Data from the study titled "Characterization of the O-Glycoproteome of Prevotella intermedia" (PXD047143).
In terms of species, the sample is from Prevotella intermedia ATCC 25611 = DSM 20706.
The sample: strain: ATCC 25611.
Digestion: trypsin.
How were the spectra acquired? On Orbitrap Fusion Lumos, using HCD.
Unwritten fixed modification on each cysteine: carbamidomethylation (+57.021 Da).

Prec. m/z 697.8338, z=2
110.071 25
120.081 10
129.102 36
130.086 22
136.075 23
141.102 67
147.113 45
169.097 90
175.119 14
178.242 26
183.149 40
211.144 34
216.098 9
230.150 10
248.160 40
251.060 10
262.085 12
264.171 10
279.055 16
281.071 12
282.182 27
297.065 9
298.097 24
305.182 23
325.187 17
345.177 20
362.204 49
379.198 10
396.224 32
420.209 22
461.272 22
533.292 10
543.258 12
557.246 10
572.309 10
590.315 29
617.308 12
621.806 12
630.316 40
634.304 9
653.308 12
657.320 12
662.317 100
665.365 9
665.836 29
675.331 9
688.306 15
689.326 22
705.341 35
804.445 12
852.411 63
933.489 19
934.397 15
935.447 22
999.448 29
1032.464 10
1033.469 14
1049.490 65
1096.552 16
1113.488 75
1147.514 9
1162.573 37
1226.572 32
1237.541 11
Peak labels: 147.113 (y1 +K); 248.160 (y2 +T); 362.204 (y3 +N); 461.272 (y4 +V); 590.315 (y5 +E); 705.341 (y6 +D); 852.411 (y7 +F); 999.448 (y8 +M[Oxidation]); 1113.488 (y9 +N); 557.246 (y9²⁺); 1226.572 (y10 +L); 662.317 (y11²⁺ +P); 169.097 (b2 +AP); 282.182 (b3 +L); 396.224 (b4 +N); 543.258 (b5 +M[Oxidation]); 934.397 (b8 +FDE); 1033.469 (b9 +V); 1147.514 (b10 +N); 129.102 (y1-H2O); 130.086 (y1-NH3); 230.150 (y2-H2O); 345.177 (y3-NH3); 572.309 (y5-H2O); 935.447 (y8-CH4SO); 1049.490 (y9-CH4SO); 1162.573 (y10-CH4SO); 630.316 (y11-CH4SO²⁺); 653.308 (y11-H2O²⁺); 264.171 (b3-H2O); 379.198 (b4-NH3); 141.102 (a2); 665.836 (parent-CH4SO²⁺); 689.326 (parent-NH3²⁺); 183.149 (internal PL-CO); 211.144 (internal PL); 216.098 (internal NT); 262.085 (internal NM[Oxidation]); 325.187 (internal PLN); 120.081 (imm F)
Peptide candidates:
- APLNM[Oxidation]FDEVNTK - secure, 99%
PTMs: oxidation on M5 | Chemical formula: C60H95N15O21S | Monoisotopic mass: 1393.6548 Da | Precursor neutral mass: 1393.653 Da